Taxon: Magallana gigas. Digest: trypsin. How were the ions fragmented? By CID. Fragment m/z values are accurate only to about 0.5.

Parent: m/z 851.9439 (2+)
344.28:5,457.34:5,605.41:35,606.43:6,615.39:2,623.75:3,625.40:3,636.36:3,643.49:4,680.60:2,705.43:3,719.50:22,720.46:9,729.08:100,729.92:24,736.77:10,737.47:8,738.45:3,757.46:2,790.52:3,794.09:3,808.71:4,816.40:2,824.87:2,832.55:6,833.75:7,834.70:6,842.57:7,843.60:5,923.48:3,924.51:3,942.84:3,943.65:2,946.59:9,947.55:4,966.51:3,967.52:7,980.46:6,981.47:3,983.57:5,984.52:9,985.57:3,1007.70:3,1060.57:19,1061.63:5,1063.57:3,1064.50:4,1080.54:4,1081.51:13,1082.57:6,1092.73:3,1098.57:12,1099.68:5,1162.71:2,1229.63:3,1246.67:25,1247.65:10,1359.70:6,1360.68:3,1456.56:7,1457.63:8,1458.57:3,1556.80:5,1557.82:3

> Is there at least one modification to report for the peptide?
No, nothing to report.

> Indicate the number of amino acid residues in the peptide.
Its length is 14 residues.

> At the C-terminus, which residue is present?
K, that is, lysine.

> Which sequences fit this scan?
TEIIWNNLNPDFVK (prob. 0.99)

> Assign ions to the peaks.
| m/z | ion |
|---|---|
| 605.41 | y5 |
| 719.50 | y6 |
| 832.55 | y7 |
| 946.59 | y8 |
| 1060.57 | y9 |
| 1246.67 | y10 |
| 1359.70 | y11 |
| 736.77 | y12^2 |
| 344.28 | b3 |
| 457.34 | b4 |
| 643.49 | b5 |
| 757.46 | b6 |
| 984.52 | b8 |
| 1098.57 | b9 |
| 1457.63 | b12 |
| 1556.80 | b13 |
| 1229.63 | y10-NH3 |
| 625.40 | b5-H2O |
| 966.51 | b8-H2O |
| 967.52 | b8-NH3 |
| 1080.54 | b9-H2O |
| 1081.51 | b9-NH3 |
| 615.39 | a5 |
| 606.43 | y5 M+1 |
| 720.46 | y6 M+1 |
| 947.55 | y8 M+1 |
| 985.57 | b8 M+1 |
| 1061.63 | y9 M+1 |
| 1082.57 | b9-NH3 M+1 |
| 1099.68 | b9 M+1 |
| 1247.65 | y10 M+1 |
| 1360.68 | y11 M+1 |
| 1458.57 | b12 M+1 |
| 1557.82 | b13 M+1 |

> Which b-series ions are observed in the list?
b3, b4, b5, b6, b8, b9, b12 and b13.

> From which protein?
Copine-8 (CGI_10026413, K1RJI9), residues 57 to 70; the same sequence is also encoded elsewhere (other genes: 1).